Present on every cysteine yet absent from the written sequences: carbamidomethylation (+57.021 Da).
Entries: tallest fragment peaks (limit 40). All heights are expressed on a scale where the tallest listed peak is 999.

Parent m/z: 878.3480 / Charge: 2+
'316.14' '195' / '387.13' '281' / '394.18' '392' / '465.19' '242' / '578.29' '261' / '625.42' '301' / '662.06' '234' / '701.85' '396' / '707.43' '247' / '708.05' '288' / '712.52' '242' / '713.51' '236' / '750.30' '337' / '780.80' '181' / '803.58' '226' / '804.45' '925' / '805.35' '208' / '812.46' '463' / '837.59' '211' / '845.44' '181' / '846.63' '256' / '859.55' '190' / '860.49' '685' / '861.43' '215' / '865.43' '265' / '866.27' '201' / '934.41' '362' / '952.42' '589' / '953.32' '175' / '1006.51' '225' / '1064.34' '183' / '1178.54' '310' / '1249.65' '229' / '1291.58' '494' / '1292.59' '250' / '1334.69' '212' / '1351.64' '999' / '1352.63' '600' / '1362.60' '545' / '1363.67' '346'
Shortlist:
  DMSAPTM(ox)DSPELANM(ox)N 0.98
Elemental formula: C68H110N18O30S3
Cleavages seen: 8 of 15
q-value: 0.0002
Protein: Low-CO2 inducible protein LCIC (LciC, Q75NZ1)
Neutral mass: 1754.681 Da
Order not shown by the fragments: D1-A4, P5-M7, N14-N16
Fragment ions:
| m/z | ion |
|---|---|
| 316.14 | b3-H2O+ |
| 387.13 | b4-H2O+ |
| 394.18 | y3+ |
| 465.19 | y4+ |
| 578.29 | y5+ |
| 707.43 | y6+ |
| 750.30 | b7+ |
| 804.45 | y7+ |
| 805.35 | y7+ isotope |
| 865.43 | b8+ |
| 934.41 | b9-H2O+ |
| 952.42 | b9+ |
| 953.32 | b9+ isotope |
| 1006.51 | y9+ |
| 1178.54 | b11+ |
| 1291.58 | b12+ |
| 1292.59 | b12+ isotope |
| 1351.64 | y12+ |
| 1352.63 | y12+ isotope |
| 1362.60 | b13+ |
| 1363.67 | b13+ isotope |

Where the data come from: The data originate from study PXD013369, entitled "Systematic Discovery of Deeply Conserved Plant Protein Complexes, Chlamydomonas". Source organism: Chlamydomonas reinhardtii. Experimental condition: run type: fraction series; strain: UTEX 2337 (cell wall-less); material: whole cells; extract: nuclear extract (CelLytic PN kit); method: size exclusion fractionation (BioSep-SEC-s4000), Orbitrap Fusion; fraction: 27. Protease: trypsin. Low-resolution MS/MS; allow 0.5 m/z on fragment masses.